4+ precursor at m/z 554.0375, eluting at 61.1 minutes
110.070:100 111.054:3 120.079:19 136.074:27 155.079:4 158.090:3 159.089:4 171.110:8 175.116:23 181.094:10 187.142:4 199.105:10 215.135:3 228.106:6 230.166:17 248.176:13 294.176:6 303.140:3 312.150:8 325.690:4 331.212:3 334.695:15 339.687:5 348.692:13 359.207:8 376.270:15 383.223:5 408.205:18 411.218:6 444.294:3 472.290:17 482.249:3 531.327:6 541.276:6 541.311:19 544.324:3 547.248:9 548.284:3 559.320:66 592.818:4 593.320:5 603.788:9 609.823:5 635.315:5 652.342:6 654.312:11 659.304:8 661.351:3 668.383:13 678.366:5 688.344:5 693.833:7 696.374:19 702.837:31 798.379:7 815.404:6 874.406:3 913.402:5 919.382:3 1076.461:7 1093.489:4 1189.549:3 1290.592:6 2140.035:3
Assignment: (tmt)-ELSHLPTLYDYSAYRR
Confidence: confident
Other contenders: n/a
Elemental formula: C98[13C]4H154N25[15N]O29
Monoisotopic mass: 2212.1480 Da
Precursor mass error: -12.2 ppm
Matched intensity: 76%
Backbone bonds with an ion: 11 of 15
Observed mass: 2212.121 Da
Residues whose order the peaks leave open: Y9-D10, S12-R15
Ion assignments: 175.116 = y1 | 652.342 = y5 | 815.404 = y6 | 408.205 = y6^2+ | 1093.489 = y8 | 547.248 = y8^2+ | 603.788 = y9^2+ | 654.312 = y10^2+ | 702.837 = y11^2+ | 359.207 = b1 | 472.290 = b2 | 559.320 = b3 | 696.374 = b4 | 348.692 = b4^2+ | 158.090 = y1-NH3 | 548.284 = y4-NH3 | 635.315 = y5-NH3 | 798.379 = y6-NH3 | 913.402 = y7-NH3 | 1076.461 = y8-NH3 | 1189.549 = y9-NH3 | 1290.592 = y10-NH3 | 693.833 = y11-H2O^2+ | 541.311 = b3-H2O | 678.366 = b4-H2O | 339.687 = b4-H2O^2+ | 331.212 = a1 | 444.294 = a2 | 531.327 = a3 | 668.383 = a4 | 171.110 = int PT-CO | 181.094 = int PT-H2O | 187.142 = int TL-CO | 199.105 = int PT | 215.135 = int TL | 110.070 = H immonium | 136.074 = Y immonium | 230.166 = tag ion

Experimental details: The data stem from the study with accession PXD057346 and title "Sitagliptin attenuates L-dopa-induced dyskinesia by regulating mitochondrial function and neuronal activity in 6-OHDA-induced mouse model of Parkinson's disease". The sample material stems from Mus musculus. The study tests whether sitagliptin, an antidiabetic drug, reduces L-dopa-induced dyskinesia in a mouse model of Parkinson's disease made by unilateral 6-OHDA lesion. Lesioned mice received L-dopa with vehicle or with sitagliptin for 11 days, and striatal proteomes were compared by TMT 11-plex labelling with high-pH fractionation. Experimental condition: run type: fraction series; material: striatum; mixed conditions: vehicle + L-dopa and sitagliptin + L-dopa; fraction: fraction 09. Digestion of the proteins employed trypsin. Instrument: Orbitrap Exploris 240; fragmentation: HCD.